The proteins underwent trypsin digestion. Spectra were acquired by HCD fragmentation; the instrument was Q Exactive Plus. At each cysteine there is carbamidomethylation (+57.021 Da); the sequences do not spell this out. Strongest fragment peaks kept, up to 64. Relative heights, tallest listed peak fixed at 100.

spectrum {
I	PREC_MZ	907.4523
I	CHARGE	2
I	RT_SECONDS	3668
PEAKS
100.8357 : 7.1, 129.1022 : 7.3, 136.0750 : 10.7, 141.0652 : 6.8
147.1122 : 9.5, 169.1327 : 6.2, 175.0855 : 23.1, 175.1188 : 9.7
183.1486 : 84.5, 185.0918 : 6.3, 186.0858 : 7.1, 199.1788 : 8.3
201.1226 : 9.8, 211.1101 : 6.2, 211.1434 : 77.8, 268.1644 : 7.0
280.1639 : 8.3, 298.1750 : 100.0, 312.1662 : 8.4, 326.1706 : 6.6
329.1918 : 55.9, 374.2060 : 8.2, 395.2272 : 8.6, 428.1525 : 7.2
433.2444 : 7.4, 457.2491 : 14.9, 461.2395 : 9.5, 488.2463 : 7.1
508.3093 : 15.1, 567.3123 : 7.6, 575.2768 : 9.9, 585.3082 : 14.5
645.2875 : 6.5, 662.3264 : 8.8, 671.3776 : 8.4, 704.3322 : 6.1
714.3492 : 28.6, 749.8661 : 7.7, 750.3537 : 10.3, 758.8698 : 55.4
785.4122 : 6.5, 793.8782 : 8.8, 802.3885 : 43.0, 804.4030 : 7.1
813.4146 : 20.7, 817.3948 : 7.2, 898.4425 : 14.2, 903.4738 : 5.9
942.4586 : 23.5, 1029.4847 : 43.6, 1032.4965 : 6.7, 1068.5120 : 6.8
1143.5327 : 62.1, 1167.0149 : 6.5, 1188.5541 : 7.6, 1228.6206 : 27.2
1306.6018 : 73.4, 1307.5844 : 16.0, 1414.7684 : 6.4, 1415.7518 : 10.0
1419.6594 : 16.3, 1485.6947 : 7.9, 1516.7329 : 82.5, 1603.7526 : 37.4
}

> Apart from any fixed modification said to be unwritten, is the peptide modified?
No modifications to list.

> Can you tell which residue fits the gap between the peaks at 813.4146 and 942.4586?
Observed 129.0440, residue mass 129.0426, matched to glutamate (E).

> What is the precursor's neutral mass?
In daltons, 1812.890, from (m/z − 1.00728) × 2.

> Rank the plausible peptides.
- PISPIYNSEVEQQPGR (90%)

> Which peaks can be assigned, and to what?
{"298.18": "b3", "183.15": "a2", "1516.73": "y13", "211.14": "b2", "1306.60": "y11", "1143.53": "y10", "329.19": "y3", "758.87": "y13++", "1029.48": "y9", "802.39": "y14++", "1603.75": "y14", "714.35": "y6", "942.46": "y8", "813.41": "y7", "508.31": "b5", "457.25": "y4", "585.31": "y5", "898.44": "precursor-H2O++", "136.08": "Y immonium", "750.35": "y13-NH3++", "575.28": "internal PIYNS", "201.12": "internal IS", "175.12": "y1", "461.24": "internal SPIY", "793.88": "y14-NH3++", "395.23": "b4", "671.38": "b6", "312.17": "y3-NH3", "280.16": "b3-H2O", "374.21": "internal PIY", "749.87": "y13-H2O++", "488.25": "internal PIYN", "645.29": "y11-NH3++", "785.41": "b7", "185.09": "internal SP"}

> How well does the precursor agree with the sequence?
Using the theoretical m/z of 907.4576, one obtains an error of -5.8 ppm.

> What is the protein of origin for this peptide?
Peroxisomal membrane protein PEX14 (Mp_7g18230, A0AAF6C111), residues 403 to 418; it is shared, with other genes numbering 1.

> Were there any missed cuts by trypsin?
Count: 0.